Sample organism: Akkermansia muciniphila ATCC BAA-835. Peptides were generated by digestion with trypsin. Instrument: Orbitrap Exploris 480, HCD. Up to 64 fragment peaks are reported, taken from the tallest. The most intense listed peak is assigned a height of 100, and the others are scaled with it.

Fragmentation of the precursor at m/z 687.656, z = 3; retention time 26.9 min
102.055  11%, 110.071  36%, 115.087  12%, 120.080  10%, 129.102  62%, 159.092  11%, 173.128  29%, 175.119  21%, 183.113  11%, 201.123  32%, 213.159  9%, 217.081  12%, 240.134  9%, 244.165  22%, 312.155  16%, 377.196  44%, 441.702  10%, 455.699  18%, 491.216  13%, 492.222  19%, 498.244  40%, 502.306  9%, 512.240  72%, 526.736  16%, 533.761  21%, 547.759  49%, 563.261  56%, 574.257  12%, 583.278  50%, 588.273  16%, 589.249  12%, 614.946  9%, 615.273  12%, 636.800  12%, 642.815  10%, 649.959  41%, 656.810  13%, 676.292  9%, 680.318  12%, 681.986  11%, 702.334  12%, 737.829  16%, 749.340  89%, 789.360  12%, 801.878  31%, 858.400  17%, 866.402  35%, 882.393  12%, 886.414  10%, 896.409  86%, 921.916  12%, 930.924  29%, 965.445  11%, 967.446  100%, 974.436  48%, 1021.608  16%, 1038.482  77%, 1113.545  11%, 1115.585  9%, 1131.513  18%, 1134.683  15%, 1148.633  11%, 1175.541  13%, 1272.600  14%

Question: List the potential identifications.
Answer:
1) LSEEKDSPHAAFWADMAR: 99%

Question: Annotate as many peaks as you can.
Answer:
102.06	imm(E)
110.07	imm(H)
120.08	imm(F)
159.09	imm(W)
173.13	a2
175.12	y1
183.11	b2-H2O
201.12	b2
217.08	int(SE)
312.16	b3-H2O
377.20	y3
492.22	y4
512.24	b9++
547.76	b10++
563.26	y5
583.28	b11++
588.27	y10++
636.80	y11++
649.96	y17+++
656.81	b12++
680.32	y12++
702.33	b6
737.83	y13++
749.34	y6
789.36	b7
801.88	y14++
866.40	y15++
886.41	b8
896.41	y7
921.92	y16-H2O++
930.92	y16++
967.45	y8
974.44	y17++
1038.48	y9
1175.54	y10
1272.60	y11